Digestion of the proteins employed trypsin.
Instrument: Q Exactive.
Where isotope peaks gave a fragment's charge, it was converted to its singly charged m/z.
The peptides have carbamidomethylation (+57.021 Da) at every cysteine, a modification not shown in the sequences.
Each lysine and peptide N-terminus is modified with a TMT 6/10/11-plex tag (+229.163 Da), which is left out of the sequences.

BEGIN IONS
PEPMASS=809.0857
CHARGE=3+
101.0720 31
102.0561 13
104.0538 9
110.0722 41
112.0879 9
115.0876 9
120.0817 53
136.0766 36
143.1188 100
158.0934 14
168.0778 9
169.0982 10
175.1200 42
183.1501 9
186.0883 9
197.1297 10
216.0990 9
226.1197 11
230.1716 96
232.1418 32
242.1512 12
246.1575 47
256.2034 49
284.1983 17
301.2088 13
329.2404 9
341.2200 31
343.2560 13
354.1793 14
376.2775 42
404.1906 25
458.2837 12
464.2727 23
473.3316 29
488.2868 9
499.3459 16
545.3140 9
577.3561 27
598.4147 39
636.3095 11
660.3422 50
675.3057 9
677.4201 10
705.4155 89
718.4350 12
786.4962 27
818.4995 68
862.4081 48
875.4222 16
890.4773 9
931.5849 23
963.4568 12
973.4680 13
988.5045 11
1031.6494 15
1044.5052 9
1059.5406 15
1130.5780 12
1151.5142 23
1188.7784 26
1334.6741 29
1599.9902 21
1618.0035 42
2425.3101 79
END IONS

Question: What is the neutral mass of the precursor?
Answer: The expression (m/z − 1.00728) × 3 evaluates to 2424.235 Da.

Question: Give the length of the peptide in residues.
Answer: Residues: 19.

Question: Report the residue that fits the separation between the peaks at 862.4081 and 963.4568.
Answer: The spacing comes out at 101.0487. That corresponds to threonine (T), residue mass 101.0477.

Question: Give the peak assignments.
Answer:
y1	175.1200
y2	246.1575
y5	636.3095
y7	862.4081
y8	963.4568
y10	1151.5142
b1	301.2088
b2	464.2727
b3	577.3561
b4	705.4155
b5	818.4995
b6	931.5849
y1-17	158.0934
a4	677.4201
Imm-Q	101.0720
Imm-E	102.0561
Imm-M	104.0538
Imm-R-17	112.0879
Imm-F	120.0817
Imm-Y	136.0766
tag ion	230.1716

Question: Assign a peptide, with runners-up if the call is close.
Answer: AYLQLLQSQGMTPEQFDAR
Conf.: 0.99
Alternatives: none